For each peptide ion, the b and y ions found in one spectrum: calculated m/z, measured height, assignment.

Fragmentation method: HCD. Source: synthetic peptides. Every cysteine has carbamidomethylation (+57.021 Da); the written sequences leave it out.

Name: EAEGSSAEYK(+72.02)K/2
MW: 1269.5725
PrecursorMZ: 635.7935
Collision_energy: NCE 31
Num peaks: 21
147.113 723 y1
201.087 876 b2
330.130 117 b3
347.229 671 y2
355.690 10 y5++
387.151 30 b4
399.206 65 y6++
442.722 21 y7++
471.232 4 y8++
474.183 53 b5
510.292 772 y3
561.215 34 b6
639.335 564 y4
710.372 725 y5
761.295 12 b8
797.404 983 y6
884.436 465 y7
941.457 999 y8
1070.500 379 y9
1124.474 3 b10
1141.537 47 y10

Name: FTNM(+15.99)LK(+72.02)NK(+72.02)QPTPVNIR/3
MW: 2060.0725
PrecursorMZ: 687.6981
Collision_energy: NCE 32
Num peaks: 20
175.119 686 y1
249.123 48 b2
288.203 268 y2
299.687 38 y5++
350.211 57 y6++
363.166 31 b3
398.737 77 y7++
402.246 40 y3
469.226 13 b7++
501.314 27 y4
510.202 89 b4
569.284 45 b8++
598.367 359 y5
619.846 8 y10++
623.286 119 b5
796.468 999 y7
823.402 64 b6
924.526 125 y8
937.445 53 b7
1137.561 26 b8

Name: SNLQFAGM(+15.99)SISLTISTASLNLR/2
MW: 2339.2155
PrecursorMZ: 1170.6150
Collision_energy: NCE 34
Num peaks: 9
175.119 393 y1
288.203 99 y2
315.166 89 b3
402.246 310 y3
590.293 999 b5
602.362 171 y5
673.399 132 y6
718.352 64 b7
1898.005 84 y18